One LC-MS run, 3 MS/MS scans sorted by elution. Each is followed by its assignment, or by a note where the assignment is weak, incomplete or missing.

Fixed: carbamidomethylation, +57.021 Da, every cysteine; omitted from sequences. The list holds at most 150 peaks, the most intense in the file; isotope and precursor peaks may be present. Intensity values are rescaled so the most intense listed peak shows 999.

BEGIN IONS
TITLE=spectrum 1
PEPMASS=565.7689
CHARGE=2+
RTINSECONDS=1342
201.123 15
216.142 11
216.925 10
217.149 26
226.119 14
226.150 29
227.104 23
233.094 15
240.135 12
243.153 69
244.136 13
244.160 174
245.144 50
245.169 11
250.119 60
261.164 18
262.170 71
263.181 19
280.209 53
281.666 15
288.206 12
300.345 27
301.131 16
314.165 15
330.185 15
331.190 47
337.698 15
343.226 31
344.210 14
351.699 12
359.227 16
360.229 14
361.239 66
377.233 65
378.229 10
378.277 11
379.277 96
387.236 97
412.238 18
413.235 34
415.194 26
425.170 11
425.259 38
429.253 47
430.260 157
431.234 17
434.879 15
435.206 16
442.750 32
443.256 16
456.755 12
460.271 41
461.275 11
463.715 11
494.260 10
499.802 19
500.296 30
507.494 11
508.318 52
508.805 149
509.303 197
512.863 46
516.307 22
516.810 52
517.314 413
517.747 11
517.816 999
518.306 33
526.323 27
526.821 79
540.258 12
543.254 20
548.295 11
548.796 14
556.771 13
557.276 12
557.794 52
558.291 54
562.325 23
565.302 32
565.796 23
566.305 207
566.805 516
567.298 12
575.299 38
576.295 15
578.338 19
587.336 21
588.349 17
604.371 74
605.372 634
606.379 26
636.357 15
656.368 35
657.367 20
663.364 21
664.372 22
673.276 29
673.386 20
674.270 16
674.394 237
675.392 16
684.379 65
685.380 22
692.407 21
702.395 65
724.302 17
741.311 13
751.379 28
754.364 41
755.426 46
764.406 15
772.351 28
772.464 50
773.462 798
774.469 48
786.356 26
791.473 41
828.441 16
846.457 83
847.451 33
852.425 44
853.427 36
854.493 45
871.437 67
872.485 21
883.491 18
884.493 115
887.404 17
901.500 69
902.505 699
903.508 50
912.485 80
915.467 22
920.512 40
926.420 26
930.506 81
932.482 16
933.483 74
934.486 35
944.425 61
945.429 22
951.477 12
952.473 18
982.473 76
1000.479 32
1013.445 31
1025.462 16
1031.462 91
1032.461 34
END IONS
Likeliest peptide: VSGTLDT(ph)PEK(+4) (very likely)
PTMs: phosphorylation on T7 and a SILAC label on K10
Theoretical neutral mass: 1129.5206 Da
Mass error: +2.3 ppm
Backbone bonds with an ion: 6 of 9
From protein: MKI67 FHA domain-interacting nucleolar phosphoprotein (NIFK, Q9BYG3)
Residues whose order the peaks leave open: D6-T7, P8-K10
What each peak is:
377.233 y3
673.276 y5
786.356 y6
887.404 y7
944.425 y8
1031.462 y9
262.170 y2-H2O
460.271 y4-H3PO4
575.299 y5-H3PO4
846.457 y8-H3PO4
926.420 y8-H2O
463.715 y8-H2O++
933.483 y9-H3PO4
1013.445 y9-H2O
226.119 b3-H2O
461.275 y4-H3PO4 13C
934.486 y9-H3PO4 13C
945.429 y8 13C
1032.461 y9 13C

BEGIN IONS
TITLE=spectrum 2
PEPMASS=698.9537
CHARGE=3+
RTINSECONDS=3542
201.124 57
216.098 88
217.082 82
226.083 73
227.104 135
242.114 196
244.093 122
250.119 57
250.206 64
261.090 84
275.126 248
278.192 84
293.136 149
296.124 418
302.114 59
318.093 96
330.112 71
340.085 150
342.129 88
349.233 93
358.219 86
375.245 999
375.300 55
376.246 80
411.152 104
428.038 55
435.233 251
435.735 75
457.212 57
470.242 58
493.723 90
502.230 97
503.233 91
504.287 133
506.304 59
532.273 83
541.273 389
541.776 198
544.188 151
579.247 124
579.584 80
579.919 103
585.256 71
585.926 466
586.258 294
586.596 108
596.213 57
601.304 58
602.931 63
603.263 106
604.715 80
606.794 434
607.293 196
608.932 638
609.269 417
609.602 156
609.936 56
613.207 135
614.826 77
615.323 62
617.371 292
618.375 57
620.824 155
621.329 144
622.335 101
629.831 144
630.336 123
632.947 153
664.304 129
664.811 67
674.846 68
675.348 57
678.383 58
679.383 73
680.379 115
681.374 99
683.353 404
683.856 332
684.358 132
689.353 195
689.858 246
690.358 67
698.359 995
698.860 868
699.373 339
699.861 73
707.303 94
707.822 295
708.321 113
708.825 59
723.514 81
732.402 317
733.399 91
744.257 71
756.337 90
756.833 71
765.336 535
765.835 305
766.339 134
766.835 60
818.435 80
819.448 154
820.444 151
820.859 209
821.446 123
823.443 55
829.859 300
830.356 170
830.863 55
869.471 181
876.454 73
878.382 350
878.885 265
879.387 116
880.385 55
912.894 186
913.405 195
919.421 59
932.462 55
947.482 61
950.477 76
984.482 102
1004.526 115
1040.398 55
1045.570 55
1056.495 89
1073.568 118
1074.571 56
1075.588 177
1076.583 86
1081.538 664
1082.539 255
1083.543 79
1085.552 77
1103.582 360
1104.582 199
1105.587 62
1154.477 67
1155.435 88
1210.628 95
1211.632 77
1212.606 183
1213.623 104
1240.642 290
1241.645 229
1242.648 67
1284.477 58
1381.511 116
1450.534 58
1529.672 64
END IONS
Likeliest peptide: TAS(ph)PEDSDMPDHDLEPPR(+6) (very likely)
PTMs: phosphorylation on S3 and a heavy SILAC label on R18
Theoretical neutral mass: 2093.8345 Da
Mass error: +2.3 ppm
Backbone bonds with an ion: 14 of 17
From protein: E3 ubiquitin-protein ligase UBR5 (UBR5, O95071)
Residues whose order the peaks leave open: T1-S3, P17-R18
What each peak is:
278.192 y2
375.245 y3
504.287 y4
617.371 y5
732.402 y6
435.233 y7++
984.482 y8
1081.538 y9
541.273 y9++
606.794 y10++
664.304 y11++
707.822 y12++
1529.672 y13
765.336 y13++
829.859 y14++
878.382 y15++
585.926 y15+++
358.219 y3-NH3
756.337 y13-H2O++
820.859 y14-H2O++
912.894 y16-H3PO4++
242.114 b3-H3PO4
227.104 int. PE
318.093 int. DSD
342.129 int. PED
544.188 int. PEDSD
707.303 int. PDHDLE
376.246 y3 13C
435.735 y7++ 13C
541.776 y9++ 13C
586.258 y15+++ 13C
586.596 y15+++ 13C2
607.293 y10++ 13C
618.375 y5 13C
664.811 y11++ 13C
708.321 y12++ 13C
708.825 y12++ 13C2
733.399 y6 13C
756.833 y13-H2O++ 13C
765.835 y13++ 13C
766.339 y13++ 13C2
766.835 y13++ 13C3
830.356 y14++ 13C
830.863 y14++ 13C2
878.885 y15++ 13C
879.387 y15++ 13C2
1082.539 y9 13C
1083.543 y9 13C2

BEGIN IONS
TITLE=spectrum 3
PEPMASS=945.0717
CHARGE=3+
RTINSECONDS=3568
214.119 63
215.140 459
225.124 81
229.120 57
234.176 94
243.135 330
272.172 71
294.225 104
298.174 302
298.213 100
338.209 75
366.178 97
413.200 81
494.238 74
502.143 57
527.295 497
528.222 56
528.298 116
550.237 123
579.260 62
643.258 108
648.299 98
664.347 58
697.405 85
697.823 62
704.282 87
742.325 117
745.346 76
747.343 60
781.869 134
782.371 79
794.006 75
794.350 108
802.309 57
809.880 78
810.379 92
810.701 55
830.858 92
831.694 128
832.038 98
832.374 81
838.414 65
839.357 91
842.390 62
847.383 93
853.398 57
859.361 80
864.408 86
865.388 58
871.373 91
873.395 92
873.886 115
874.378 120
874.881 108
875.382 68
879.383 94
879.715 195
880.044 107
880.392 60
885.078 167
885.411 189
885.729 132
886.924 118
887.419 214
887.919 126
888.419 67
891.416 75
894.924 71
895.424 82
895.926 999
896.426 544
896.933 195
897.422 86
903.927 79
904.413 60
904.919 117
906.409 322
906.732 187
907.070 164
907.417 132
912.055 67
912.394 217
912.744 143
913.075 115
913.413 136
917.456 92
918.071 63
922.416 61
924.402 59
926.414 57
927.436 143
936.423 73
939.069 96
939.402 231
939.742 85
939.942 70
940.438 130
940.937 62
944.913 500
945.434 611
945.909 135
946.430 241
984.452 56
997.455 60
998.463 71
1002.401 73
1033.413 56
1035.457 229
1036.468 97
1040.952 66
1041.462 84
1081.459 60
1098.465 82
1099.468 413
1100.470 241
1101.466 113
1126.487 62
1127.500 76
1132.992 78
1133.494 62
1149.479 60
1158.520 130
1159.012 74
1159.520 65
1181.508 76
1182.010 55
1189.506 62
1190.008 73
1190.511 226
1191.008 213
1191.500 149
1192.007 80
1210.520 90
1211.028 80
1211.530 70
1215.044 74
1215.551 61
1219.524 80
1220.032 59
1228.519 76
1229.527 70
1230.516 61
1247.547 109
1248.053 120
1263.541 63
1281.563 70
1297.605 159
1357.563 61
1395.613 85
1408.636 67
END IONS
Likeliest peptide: ELLDS(ph)DSDK(+4)PCK(+4)EEPMEVDDDM(ox)K(+4) (toss-up) / ELLDSDS(ph)DK(+4)PCK(+4)EEPMEVDDDM(ox)K(+4) (toss-up)
Positional isomers that this scan does not fully resolve.
From protein: Nucleosome-remodeling factor subunit BPTF (BPTF, Q12830)
What each peak is for the leading candidate:
298.174 y2
413.200 y3
528.222 y4
643.258 y5
742.325 y6
871.373 y7
1002.401 y8
1099.468 y9
550.237 y9++
1228.519 y10
1357.563 y11
745.346 y12++
873.886 y14++
939.942 y15++
997.455 y16++
1040.952 y17++
1098.465 y18++
243.135 b2
234.176 y2-CH4SO
579.260 y5-CH4SO
1081.459 y9-H2O
1132.992 y19-H3PO4++
1190.511 y20-H3PO4++
1230.516 y20-H2O++
225.124 b2-H2O
338.209 b3-H2O
794.350 b13-H2O++
859.361 b14-NH3++
1219.524 b21-H3PO4++
215.140 a2
912.394 precursor-H3PO4+++
939.069 precursor-H2O+++
939.402 precursor-NH3+++
648.299 int. PCK(+4)EE
939.742 precursor-NH3+++ 13C
940.438 y15++ 13C
940.937 y15++ 13C2
1041.462 y17++ 13C
1100.470 y9 13C
1101.466 y9 13C2
1133.494 y19-H3PO4++ 13C
1191.008 y20-H3PO4++ 13C
1191.500 y20-H3PO4++ 13C2
1192.007 y20-H3PO4++ 13C3
1220.032 b21-H3PO4++ 13C
1229.527 y10 13C

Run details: Sample organism: Homo sapiens. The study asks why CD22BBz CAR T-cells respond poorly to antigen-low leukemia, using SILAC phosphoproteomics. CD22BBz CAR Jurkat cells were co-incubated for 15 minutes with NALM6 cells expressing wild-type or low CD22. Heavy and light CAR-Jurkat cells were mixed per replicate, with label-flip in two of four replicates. Recorded for this sample: strain: Jurkat (CD22BBz CAR clone) co-incubated with NALM6; material: cells; time: 15 min co-incubation; extract: phosphopeptides (TiO2 and Fe-NTA enrichment); fraction: high pH fraction 6. The enzyme used for digestion was trypsin. Instrument: Q Exactive HF-X; fragmentation: HCD.